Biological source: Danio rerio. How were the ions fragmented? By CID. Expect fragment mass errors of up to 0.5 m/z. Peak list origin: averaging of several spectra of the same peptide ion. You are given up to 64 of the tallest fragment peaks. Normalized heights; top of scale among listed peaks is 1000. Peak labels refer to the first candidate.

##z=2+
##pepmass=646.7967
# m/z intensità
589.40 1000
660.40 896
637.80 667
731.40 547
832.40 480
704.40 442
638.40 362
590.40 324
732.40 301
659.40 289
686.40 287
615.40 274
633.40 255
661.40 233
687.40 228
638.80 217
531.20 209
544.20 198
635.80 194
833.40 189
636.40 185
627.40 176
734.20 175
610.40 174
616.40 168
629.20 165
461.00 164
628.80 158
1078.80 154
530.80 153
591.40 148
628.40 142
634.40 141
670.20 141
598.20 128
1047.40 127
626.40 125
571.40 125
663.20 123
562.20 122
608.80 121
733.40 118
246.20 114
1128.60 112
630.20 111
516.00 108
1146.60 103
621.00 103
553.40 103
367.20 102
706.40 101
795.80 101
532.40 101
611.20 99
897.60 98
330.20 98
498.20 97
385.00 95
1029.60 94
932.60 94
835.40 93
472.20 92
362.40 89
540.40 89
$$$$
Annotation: 246.20 [y2] | 589.40 [y5] | 660.40 [y6] | 731.40 [y7] | 832.40 [y8] | 330.20 [b3] | 562.20 [b5] | 633.40 [b6] | 704.40 [b7] | 932.60 [b9] | 1047.40 [b10] | 1146.60 [b11] | 571.40 [y5-H2O] | 544.20 [b5-H2O] | 615.40 [b6-H2O] | 686.40 [b7-H2O] | 1128.60 [b11-H2O] | 637.80 [parent-H2O++] | 590.40 [y5 13C] | 661.40 [y6 13C] | 732.40 [y7 13C] | 833.40 [y8 13C]
What it could be:
1. VDDMTAAPMDVK [99%]
Modified residues: none; Formula: C53H89N13O20S2; Theoretical neutral mass: 1291.5788 Da; Matched intensity: 54%; Cleavages seen: 8 of 11